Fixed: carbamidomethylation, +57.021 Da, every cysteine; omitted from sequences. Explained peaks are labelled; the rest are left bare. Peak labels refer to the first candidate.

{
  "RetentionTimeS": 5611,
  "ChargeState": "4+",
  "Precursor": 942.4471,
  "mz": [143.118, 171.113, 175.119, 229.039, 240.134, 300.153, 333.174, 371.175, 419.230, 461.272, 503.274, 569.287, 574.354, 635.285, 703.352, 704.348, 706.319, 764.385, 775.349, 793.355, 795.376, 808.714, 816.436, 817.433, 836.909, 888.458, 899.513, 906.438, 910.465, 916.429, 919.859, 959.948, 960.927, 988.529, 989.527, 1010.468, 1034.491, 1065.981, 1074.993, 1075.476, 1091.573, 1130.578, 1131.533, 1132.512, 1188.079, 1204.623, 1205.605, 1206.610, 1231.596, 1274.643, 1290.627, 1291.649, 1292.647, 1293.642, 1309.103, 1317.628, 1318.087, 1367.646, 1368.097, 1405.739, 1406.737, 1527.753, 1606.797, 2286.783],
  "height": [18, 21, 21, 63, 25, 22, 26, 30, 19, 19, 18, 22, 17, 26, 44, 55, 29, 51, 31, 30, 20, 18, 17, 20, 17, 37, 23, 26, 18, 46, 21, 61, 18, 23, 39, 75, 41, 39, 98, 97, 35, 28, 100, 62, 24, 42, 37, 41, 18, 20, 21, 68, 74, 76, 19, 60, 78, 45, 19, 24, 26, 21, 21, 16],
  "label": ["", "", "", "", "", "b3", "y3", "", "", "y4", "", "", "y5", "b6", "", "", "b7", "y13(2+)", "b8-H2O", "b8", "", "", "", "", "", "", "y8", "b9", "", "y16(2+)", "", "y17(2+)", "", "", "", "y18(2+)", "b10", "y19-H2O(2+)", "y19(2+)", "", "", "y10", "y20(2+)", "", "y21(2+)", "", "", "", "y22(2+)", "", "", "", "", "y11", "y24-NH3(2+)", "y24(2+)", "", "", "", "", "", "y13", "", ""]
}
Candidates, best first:
1. IADFGMASLQVGDSLLETSCGSPHYACPEVIKGEK	confident
Mods: only the fixed ones
Mass error: -2.5 ppm
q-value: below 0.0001
Species: Homo sapiens

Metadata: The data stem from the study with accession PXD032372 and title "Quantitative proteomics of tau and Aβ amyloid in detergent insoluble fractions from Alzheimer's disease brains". Sample origin: Homo sapiens. Experimental condition: material: frontal cortex; clinical group: Alzheimer's disease. Digestion protease: trypsin. The instrument in this experiment was Orbitrap Eclipse; ions were fragmented by HCD.